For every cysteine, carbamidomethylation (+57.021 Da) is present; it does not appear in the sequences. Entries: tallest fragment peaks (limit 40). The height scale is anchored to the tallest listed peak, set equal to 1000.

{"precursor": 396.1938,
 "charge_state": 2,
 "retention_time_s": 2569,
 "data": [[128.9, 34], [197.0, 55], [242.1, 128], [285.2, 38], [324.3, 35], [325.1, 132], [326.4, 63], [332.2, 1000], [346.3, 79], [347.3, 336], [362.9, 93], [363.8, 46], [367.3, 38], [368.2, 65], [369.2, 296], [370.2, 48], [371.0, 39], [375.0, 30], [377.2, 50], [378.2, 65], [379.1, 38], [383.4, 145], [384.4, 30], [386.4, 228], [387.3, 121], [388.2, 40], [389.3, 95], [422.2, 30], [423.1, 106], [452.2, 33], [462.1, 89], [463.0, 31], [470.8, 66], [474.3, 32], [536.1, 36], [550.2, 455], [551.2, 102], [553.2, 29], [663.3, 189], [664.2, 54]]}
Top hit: GAIT[Phospho]PPR (confidence 0.99)
Modifications: phosphorylation on T4; Elemental formula: C31H55N10O12P; Calculated mass: 790.3739 Da; Bond coverage: 3 of 6; Taxon: Mus musculus; Measured neutral mass: 790.373 Da; Order not fixed by the main ion series: G1-A2, P5-R7
Peak annotations: y5++ (332.2), y4 (550.2), precursor-H3PO4++ (347.3), y3 (369.2), y5 (663.3), b4-H3PO4 (325.1), b3 (242.1), b4 (423.1), y4 13C (551.2), y5 13C (664.2), y3 13C (370.2), b2 (128.9), y4-H3PO4 (452.2), b5-H3PO4 (422.2)

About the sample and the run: The biological material was derived from Mus musculus. Recorded for this sample: material: hippocampus; time: 9 months of age; extract: TiO2-enriched phosphopeptides. Peptides were produced with trypsin as the protease. Spectra from LTQ Orbitrap Elite, fragmentation method CID. Fragment m/z values are accurate only to about 0.5.